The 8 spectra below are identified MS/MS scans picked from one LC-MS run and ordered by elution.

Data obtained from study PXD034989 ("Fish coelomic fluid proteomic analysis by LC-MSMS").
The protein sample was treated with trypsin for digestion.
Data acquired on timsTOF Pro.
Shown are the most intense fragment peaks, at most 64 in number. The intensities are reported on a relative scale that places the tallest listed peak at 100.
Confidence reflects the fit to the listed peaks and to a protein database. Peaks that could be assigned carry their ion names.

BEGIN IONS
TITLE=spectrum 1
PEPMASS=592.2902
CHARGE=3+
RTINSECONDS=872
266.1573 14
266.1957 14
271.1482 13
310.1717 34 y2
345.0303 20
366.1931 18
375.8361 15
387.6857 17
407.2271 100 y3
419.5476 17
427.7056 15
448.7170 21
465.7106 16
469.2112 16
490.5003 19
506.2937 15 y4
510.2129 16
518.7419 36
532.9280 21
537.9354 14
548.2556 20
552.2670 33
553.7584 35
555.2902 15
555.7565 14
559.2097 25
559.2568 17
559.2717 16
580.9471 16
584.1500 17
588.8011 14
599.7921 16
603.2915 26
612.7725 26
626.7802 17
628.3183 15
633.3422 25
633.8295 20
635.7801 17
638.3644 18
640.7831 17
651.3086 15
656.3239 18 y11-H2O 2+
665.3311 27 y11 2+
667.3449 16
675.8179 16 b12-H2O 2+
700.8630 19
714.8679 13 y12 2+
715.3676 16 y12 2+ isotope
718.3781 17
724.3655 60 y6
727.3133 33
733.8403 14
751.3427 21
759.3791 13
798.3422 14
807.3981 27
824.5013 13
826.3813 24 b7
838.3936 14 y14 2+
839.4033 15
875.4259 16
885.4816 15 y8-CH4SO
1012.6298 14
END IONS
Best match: VC(cam)SVHKDPQM(ox)AVPYK
Reliability: 99%
Matched intensity: 27%; Bond coverage: 8 of 14

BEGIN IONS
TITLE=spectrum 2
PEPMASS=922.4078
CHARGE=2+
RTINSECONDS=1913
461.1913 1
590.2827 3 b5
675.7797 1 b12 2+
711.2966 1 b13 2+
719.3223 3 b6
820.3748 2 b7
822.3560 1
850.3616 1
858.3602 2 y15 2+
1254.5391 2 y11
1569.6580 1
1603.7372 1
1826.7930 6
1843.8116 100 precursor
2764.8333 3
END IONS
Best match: KMC(cam)AVETGMNNNAFEK
Reliability: 90%
Matched intensity: 88%; Bond coverage: 6 of 15

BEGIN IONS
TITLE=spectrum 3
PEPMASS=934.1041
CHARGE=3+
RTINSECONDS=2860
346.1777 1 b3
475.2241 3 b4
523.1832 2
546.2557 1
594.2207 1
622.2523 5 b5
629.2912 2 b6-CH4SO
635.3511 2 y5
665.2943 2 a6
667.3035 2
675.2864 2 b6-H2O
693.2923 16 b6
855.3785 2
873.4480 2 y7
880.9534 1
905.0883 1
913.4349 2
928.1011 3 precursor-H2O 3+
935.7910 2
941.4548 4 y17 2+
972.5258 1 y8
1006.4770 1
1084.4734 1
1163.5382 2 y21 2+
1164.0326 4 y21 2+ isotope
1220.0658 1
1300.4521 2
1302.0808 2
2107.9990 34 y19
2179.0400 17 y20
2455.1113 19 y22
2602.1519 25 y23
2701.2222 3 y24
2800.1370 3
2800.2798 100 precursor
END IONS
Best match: VVM(ox)EM(ox)APEGTQYASSSQVHTPLSYR
Reliability: 90%
Matched intensity: 91%; Bond coverage: 10 of 24

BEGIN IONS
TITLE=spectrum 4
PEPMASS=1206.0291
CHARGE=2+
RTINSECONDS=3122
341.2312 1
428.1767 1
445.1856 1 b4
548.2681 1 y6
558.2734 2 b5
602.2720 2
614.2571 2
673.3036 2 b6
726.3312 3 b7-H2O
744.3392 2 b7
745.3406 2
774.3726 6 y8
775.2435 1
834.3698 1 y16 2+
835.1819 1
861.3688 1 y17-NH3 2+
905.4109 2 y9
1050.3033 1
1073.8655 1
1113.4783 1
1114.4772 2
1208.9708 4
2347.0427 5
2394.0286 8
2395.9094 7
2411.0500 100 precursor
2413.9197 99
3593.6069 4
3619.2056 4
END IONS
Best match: SVEEIDAPVSM(ox)ANM(ox)MPETSAGGR
Reliability: 85%
Competing matches: another sequence or form 15%
Matched intensity: 46%; Bond coverage: 7 of 22; Protein: Alpha-2-macroglobulin domain-containing protein (GSONMT00060331001, A0A060Z2K7)

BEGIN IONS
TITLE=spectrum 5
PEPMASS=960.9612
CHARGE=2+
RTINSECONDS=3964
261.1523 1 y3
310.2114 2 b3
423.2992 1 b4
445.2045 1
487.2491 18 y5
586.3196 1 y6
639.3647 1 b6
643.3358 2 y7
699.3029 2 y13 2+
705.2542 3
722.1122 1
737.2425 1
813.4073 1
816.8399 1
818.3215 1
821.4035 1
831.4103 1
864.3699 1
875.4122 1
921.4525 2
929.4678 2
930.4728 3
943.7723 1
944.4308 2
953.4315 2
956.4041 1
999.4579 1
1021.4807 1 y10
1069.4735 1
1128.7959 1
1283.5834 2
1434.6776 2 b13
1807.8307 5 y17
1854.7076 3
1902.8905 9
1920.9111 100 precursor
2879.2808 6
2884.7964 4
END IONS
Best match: IPVLTDNM(ox)FC(cam)AGVPEGGK
Reliability: 99%
Matched intensity: 72%; Bond coverage: 10 of 17

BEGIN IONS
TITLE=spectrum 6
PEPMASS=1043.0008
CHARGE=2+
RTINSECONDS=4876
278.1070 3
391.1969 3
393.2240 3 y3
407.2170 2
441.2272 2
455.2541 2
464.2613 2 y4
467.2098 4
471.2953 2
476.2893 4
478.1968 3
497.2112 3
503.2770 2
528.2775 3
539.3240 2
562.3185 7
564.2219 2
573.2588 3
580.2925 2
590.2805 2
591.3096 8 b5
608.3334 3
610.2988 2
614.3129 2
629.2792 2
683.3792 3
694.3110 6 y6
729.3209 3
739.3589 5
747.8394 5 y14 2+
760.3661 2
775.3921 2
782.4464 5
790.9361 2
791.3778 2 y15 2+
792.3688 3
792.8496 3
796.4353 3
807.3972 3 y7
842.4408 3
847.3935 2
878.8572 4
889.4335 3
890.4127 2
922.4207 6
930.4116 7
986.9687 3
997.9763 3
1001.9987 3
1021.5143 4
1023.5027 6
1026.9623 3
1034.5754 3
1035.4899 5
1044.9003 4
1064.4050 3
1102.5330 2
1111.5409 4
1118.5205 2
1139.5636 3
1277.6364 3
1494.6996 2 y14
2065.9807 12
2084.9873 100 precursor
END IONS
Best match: ILNYSPDM(ox)GASLIDDAFAR
Reliability: 90%
Matched intensity: 42%; Bond coverage: 6 of 18

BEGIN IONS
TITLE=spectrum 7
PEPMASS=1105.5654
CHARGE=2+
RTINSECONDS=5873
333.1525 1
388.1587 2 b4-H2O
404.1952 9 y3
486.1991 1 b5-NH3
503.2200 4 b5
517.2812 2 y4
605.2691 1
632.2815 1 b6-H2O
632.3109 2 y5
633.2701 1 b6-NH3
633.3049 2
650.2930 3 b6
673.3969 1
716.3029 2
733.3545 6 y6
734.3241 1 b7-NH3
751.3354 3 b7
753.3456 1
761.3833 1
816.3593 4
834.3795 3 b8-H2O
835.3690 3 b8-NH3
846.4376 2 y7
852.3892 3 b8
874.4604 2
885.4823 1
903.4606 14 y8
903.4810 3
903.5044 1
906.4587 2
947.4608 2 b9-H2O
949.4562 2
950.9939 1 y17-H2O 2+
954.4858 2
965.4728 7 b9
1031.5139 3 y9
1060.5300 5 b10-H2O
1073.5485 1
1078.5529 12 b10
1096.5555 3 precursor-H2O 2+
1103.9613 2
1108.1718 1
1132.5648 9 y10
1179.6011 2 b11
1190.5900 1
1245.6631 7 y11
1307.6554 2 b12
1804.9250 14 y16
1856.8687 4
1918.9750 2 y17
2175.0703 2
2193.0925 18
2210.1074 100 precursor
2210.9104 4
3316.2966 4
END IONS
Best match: GFSNPFTTLITQGLTDIC(cam)PK
Reliability: 99%
Matched intensity: 78%; Bond coverage: 15 of 19

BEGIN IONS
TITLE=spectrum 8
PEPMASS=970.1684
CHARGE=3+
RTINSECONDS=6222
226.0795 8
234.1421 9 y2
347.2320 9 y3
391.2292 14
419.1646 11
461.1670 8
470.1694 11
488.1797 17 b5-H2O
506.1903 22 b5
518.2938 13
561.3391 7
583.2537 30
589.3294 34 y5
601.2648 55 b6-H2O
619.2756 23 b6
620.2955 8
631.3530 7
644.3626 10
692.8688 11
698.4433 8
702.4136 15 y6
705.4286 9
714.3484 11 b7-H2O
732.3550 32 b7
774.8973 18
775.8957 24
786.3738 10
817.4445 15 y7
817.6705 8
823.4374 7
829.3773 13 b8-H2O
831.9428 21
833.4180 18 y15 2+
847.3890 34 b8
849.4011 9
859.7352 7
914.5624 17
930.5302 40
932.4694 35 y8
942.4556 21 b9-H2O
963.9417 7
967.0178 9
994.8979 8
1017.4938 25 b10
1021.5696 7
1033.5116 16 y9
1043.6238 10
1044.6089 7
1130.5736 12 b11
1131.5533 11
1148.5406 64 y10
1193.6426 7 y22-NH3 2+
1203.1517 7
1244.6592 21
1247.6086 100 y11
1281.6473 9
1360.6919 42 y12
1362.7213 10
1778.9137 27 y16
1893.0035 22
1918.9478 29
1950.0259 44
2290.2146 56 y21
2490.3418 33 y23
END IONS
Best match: DATMSILDIGLLTGFIVDTDDLNQLSK
Reliability: 99%
Matched intensity: 59%; Bond coverage: 18 of 26